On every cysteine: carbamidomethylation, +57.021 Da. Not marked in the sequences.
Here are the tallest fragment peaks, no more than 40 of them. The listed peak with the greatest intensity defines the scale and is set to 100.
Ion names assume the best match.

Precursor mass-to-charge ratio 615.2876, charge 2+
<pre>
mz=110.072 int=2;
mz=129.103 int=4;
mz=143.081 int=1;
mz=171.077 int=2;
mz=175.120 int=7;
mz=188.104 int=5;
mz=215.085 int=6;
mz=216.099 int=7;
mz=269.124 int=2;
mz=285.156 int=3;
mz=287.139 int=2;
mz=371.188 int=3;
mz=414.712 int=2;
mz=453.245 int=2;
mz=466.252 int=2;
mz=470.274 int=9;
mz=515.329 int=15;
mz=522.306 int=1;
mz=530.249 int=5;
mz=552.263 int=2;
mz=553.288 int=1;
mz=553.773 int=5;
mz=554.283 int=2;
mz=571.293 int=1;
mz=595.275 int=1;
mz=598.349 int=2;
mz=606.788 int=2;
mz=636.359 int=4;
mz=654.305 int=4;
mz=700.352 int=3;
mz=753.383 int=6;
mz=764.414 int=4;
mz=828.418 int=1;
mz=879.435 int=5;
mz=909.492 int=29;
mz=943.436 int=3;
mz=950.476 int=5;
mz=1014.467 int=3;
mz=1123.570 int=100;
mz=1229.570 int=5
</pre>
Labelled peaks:
mz,ion
175.120,y1 +R
530.249,y4 +HAM[+15.9949]
700.352,y6 +AV
828.418,y8 +GA
414.712,y8(2+)
943.436,y9 +D
1014.467,y10 +A
216.099,b2 +NT
287.139,b3 +A
466.252,y4-CH4SO
636.359,y6-CH4SO
764.414,y8-CH4SO
269.124,b3-H2O
188.104,a2
1229.570,parent
110.072,imm(H)
Proposed peptide: NTADGAAVHAM[+15.9949]R
Match probability: 98%
Could also be: none close
Modifications: oxidation on M11
Chemical formula: C48H80N18O18S
Mass error: -1.0 ppm
Cleavages seen: 6 of 11
Observed mass: 1228.561 Da

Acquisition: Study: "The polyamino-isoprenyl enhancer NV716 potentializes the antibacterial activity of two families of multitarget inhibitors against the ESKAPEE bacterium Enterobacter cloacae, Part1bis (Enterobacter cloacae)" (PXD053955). Species: Enterobacter cloacae. The sample: strain: ATCC 23355; material: cell lysate; extract: streptavidin enrichment of click-labelled proteins. The peptides result from digestion with trypsin. Instrument | Q Exactive Plus. The software merged each recognised isotope cluster into one peak at charge 1.